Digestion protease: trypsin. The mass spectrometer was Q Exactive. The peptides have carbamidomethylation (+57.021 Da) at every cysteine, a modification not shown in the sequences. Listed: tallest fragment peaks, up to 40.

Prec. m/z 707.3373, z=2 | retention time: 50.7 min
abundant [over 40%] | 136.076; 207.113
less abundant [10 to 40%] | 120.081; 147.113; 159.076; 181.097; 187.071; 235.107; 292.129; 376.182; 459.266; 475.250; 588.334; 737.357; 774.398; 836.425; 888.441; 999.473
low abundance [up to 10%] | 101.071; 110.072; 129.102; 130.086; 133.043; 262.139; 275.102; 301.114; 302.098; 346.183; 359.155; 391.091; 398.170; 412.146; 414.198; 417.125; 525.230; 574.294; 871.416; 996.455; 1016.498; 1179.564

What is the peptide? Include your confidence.
SFYQNGELVNDK
Estimated probability: 0.99

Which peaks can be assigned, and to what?
101.071,immonium Q
120.081,immonium F
129.102,y1-H2O
130.086,y1-NH3
136.076,immonium Y
147.113,y1
159.076,internal GE-CO
187.071,internal GE
207.113,a2
235.107,b2
262.139,y2
292.129,internal YQ
301.114,internal NGE
359.155,y3-NH3
376.182,y3
398.170,b3
414.198,internal NGEL
475.250,y4
588.334,y5
774.398,y7
871.416,y8-NH3
888.441,y8
999.473,y9-NH3
1016.498,y9
1179.564,y10

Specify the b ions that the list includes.
b2 and b3.

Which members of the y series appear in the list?
y1, y2, y3, y4, y5, y7, y8, y9 and y10.

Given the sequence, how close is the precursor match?
+2.0 ppm, based on a calculated m/z of 707.3359.